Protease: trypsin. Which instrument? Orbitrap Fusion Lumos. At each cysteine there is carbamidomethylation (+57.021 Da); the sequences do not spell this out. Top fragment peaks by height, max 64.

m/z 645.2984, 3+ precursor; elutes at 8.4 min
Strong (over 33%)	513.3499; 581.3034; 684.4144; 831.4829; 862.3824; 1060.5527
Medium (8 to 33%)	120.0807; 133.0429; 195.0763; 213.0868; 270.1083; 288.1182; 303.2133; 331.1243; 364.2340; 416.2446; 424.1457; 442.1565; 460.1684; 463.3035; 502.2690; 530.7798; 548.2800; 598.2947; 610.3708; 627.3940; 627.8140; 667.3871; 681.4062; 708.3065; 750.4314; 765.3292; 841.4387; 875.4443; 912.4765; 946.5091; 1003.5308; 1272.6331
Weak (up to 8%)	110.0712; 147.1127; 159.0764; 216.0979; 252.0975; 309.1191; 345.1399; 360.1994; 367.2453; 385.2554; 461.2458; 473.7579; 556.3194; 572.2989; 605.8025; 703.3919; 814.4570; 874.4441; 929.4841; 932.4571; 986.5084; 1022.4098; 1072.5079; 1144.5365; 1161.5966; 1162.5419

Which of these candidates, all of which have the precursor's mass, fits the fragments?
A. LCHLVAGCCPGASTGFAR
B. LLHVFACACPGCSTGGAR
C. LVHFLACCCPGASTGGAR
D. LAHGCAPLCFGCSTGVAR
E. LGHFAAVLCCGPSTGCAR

Answer B: LLHVFACACPGCSTGGAR. Number of matched b and y ions: 0 for A, 14 for B, 6 for C, 0 for D and 0 for E.

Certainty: very high
Assigned peaks:
- 110.0712: Imm-H
- 120.0807: Imm-F
- 133.0429: Imm-C(cam)
- 216.0979: int TGG
- 360.1994: y4
- 364.2340: b3
- 461.2458: y5
- 463.3035: b4
- 548.2800: y6
- 610.3708: b5
- 681.4062: b6
- 708.3065: y7
- 765.3292: y8
- 841.4387: b7
- 862.3824: y9
- 912.4765: b8
- 1022.4098: y10
- 1072.5079: b9